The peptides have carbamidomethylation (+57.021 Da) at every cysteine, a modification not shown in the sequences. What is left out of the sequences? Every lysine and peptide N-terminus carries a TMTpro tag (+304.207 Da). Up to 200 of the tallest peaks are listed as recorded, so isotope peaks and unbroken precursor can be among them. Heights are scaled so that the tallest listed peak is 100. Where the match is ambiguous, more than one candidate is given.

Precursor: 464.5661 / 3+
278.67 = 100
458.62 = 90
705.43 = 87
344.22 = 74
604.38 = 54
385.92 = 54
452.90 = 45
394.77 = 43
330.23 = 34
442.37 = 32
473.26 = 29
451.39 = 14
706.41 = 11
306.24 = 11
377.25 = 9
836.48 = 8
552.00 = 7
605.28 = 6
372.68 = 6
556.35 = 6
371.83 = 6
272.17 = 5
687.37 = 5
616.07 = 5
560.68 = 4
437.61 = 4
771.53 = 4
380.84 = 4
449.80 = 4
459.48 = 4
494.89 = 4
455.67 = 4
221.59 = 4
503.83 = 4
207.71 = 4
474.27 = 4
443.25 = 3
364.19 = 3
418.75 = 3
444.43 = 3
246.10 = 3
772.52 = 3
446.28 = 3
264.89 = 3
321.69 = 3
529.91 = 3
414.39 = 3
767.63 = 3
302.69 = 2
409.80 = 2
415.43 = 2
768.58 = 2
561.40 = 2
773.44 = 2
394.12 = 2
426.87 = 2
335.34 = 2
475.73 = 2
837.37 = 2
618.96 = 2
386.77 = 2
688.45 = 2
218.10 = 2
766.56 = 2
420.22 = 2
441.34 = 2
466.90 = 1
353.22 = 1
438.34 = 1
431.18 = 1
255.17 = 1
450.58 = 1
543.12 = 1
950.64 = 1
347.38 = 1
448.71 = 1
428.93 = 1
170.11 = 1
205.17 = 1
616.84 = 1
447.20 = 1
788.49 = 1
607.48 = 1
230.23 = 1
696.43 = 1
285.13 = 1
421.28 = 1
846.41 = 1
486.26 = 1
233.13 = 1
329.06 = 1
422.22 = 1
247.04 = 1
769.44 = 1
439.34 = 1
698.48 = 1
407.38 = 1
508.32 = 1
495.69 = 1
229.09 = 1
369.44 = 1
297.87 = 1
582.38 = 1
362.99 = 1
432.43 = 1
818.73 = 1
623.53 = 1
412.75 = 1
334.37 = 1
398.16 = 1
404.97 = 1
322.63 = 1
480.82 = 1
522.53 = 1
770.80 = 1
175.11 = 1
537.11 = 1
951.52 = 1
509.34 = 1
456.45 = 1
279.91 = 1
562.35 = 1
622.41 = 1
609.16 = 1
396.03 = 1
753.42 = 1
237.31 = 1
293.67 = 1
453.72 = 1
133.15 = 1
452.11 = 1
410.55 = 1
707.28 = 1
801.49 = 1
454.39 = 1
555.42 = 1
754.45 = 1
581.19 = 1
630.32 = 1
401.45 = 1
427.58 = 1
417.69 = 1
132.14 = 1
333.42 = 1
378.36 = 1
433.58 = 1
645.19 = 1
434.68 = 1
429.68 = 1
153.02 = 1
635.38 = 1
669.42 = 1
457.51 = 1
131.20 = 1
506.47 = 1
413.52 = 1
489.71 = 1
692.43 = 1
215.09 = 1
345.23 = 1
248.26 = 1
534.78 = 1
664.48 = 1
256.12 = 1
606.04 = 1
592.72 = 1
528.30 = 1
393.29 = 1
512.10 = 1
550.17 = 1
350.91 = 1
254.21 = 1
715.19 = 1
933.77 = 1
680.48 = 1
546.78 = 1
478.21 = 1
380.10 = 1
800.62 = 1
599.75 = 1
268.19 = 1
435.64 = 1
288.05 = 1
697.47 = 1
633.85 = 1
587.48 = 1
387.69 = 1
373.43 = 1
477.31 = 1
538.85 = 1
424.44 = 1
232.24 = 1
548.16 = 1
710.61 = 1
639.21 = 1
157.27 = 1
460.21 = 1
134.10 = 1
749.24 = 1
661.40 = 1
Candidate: HNMTMSNPR [near certain]
Formula: C50[13C]7H95N17[15N]2O17S2 | Calculated mass: 1390.6770 Da | Intensity explained: 68% | Backbone bonds with an ion: 7 of 8 | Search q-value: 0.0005 | Taxon: Streptomyces venezuelae | Precursor neutral mass: 1390.676 Da
Peaks accounted for: 272.17: y2 +PR; 473.26: y4 +SN; 604.38: y5 +M; 302.69: y5^2+; 705.43: y6 +T; 836.48: y7 +M; 418.75: y7^2+; 442.37: b1 +H; 556.35: b2 +N; 278.67: b2^2+; 344.22: b3^2+ +M; 394.77: b4^2+ +T; 503.83: b6^2+ +MS; 451.39: b5-H2O^2+; 414.39: a1; 385.92: b4-H2O^2+ or y3; 458.62: p-H2O^3+; 443.25: b1 13C; 474.27: y4 13C; 605.28: y5 13C; 706.41: y6 13C; 837.37: y7 13C

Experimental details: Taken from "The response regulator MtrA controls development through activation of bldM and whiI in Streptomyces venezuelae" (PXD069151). The biological material was derived from Streptomyces venezuelae. The study asks how the response regulator MtrA controls development in Streptomyces venezuelae, whose deletion mutant is bald on R2YE but sporulates on MYM agar. Wild-type and mtrA deletion strains were grown on MYM or R2YE (without glucose) agar and compared by TMT-multiplexed proteomics. Conditions of this sample: strain: NRRL B-65442; material: mycelium from agar colonies; time: 5 days; mixed channels: wild type and mtrA deletion, each on MYM agar and R2YE agar; genome: NZ_CP018074.1. The peptides come from proteins digested with trypsin. The mass spectrometer used was Orbitrap Eclipse, with CID as the fragmentation method. Fragment masses are of low resolution, good to about 0.5 m/z.